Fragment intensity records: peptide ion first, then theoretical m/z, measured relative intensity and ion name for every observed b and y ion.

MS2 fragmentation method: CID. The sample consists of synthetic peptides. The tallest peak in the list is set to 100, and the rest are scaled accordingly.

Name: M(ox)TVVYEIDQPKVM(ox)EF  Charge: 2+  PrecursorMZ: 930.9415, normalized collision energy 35
(348.159, 8) b3+
(442.164, 6) y3+
(447.227, 11) b4+
(505.237, 1) y8++
(541.233, 4) y4+
(610.291, 4) b5+
(669.328, 5) y5+
(739.333, 9) b6+
(766.380, 100) y6+
(783.881, 12) b13++
(848.402, 27) b14++
(852.417, 13) b7+
(894.439, 16) y7+
(967.444, 19) b8+
(1009.466, 35) y8+
(1095.503, 36) b9+
(1122.550, 22) y9+
(1192.555, 2) b10+
(1251.593, 20) y10+
(1320.650, 5) b11+
(1414.656, 27) y11+
(1419.719, 12) b12+
(1513.724, 15) y12+
(1566.754, 4) b13+
(1612.793, 2) y13+

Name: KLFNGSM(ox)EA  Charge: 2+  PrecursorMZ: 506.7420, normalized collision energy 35
(219.098, 10) y2+
(242.186, 6) b2+
(324.179, 2) b6++
(366.133, 11) y3+
(389.255, 47) b3+
(397.697, 2) b7++
(453.165, 24) y4+
(462.218, 100) b8++
(560.319, 6) b5+
(624.229, 33) y6+
(647.351, 11) b6+
(771.298, 11) y7+
(794.387, 42) b7+
(884.382, 2) y8+
(923.429, 11) b8+

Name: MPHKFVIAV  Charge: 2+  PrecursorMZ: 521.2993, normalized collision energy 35
(189.123, 2) y2+
(407.253, 100) y7++
(427.241, 4) b7++
(455.779, 7) y8++
(462.760, 19) b8++
(676.439, 1) y6+
(740.391, 2) b6+
(813.498, 4) y7+
(853.475, 4) b7+
(910.551, 1) y8+

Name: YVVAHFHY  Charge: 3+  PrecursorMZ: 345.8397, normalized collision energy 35
(182.081, 4) y1+
(263.139, 11) b2+
(285.655, 2) b5++
(302.137, 6) y4++
(337.656, 6) y5++
(387.190, 100) y6++
(427.719, 5) b7++
(436.724, 36) y7++
(466.208, 2) y3+
(603.267, 2) y4+
(674.305, 2) y5+

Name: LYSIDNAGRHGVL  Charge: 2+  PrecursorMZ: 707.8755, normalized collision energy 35
(277.155, 3) b2+
(364.187, 3) b3+
(412.230, 2) y8++
(425.251, 6) y4+
(469.744, 3) y9++
(495.754, 1) b9++
(526.286, 6) y10++
(564.283, 10) b10++
(569.802, 33) y11++
(581.352, 3) y5+
(592.298, 33) b5+
(638.373, 11) y6+
(642.328, 100) b12++
(651.333, 25) y12++
(777.378, 1) b7+
(823.453, 21) y8+
(938.480, 19) y9+
(990.500, 13) b9+
(1051.564, 4) y10+
(1127.559, 4) b10+
(1138.596, 11) y11+